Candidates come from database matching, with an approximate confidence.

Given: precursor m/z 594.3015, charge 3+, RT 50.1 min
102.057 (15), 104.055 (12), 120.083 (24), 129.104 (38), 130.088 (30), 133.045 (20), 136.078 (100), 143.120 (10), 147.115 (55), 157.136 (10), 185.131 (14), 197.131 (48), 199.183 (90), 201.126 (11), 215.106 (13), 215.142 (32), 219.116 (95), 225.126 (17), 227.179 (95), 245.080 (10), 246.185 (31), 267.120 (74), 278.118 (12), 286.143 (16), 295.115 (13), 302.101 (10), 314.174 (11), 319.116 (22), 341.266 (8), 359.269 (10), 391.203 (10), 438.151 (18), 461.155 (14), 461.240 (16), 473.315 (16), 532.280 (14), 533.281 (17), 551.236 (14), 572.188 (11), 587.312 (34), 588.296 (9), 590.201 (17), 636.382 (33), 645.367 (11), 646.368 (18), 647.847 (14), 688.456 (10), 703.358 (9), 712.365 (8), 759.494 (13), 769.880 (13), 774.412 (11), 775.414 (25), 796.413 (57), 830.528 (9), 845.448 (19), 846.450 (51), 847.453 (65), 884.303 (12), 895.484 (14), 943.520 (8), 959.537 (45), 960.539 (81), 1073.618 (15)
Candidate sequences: {"ELDEGFFIKDPDEVK": 0.99}
Chemical formula: C81H121N17O28
Calculated mass: 1779.8567 Da
Backbone bonds with an ion: 7 of 14
Organism: Carnobacterium maltaromaticum
Neutral mass: 1779.883 Da
Residues the ladder does not order: E1-L2, G5-F7, I8-D10, P11-E13
Interpreted peaks: a1 102.06 | imm F 120.08 | y1-H2O 129.10 | y1-NH3 130.09 | y1 147.12 | a2 215.14 | b2-H2O 225.13 | y2 246.19 | y5 587.31 | parent-H2O^3 588.30 | y11^2 647.85 | y12-H2O^2 703.36 | y12^2 712.37 | y13^2 769.88 | y8 943.52
Probable second peptide in the scan: ILIAEIAGAGEK (2+, m/z 592.86): b2 227.18 | y5 461.24 | y6 532.28 | y7 645.37 | y8 774.41 | y9 845.45

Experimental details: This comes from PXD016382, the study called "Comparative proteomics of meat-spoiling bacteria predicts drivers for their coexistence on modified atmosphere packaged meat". Recorded for this sample: material: bacterial cells; medium: meat simulation medium; time: exponential growth phase. Proteolytic enzyme: trypsin. Acquisition: HCD on Q Exactive HF-X.